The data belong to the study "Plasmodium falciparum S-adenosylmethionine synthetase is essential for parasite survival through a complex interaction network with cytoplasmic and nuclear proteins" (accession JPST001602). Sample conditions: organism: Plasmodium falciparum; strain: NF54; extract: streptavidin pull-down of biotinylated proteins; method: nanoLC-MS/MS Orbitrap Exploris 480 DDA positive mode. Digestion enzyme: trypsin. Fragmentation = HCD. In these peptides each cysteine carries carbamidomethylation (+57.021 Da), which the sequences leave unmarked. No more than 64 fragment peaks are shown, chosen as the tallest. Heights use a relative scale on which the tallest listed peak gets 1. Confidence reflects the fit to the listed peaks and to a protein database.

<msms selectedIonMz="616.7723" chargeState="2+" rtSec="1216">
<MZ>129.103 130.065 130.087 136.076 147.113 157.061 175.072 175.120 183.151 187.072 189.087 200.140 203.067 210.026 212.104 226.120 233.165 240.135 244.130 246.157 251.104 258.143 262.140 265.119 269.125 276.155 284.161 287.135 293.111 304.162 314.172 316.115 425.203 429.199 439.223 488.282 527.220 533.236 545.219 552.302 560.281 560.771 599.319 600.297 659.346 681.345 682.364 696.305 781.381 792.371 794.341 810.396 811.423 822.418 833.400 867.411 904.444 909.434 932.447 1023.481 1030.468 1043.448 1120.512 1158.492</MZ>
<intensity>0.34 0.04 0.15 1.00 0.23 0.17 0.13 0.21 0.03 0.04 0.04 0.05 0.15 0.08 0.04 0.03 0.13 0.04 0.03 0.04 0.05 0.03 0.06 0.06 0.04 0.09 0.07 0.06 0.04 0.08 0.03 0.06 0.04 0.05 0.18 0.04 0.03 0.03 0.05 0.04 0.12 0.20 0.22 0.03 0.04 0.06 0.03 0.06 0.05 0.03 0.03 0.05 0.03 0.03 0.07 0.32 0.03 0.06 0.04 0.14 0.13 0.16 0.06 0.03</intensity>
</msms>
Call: SDYGEEIYEK
Reliability: almost certain, 99%
Mods: none
Monoisotopic mass: 1231.5245 Da
Explained intensity: 53%
Cleavages seen: 8 of 9
Neutral mass: 1231.530 Da
Residues the ladder does not order: S1-D2
Peak labels: y1-H2O (129.103); y1-NH3 (130.087); imm. Y (136.076); y1 (147.113); a2 (175.072); int GE (187.072); b2 (203.067); y2-H2O (258.143); int YE-CO (265.119); y2 (276.155); int YE (293.111); int GEE (316.115); y7-H2O 2+ (425.203); int GEEI (429.199); y3 (439.223); y4 (552.302); y5 (681.345); y6-H2O (792.371); y6 (810.396); y7 (867.411); y8 (1030.468)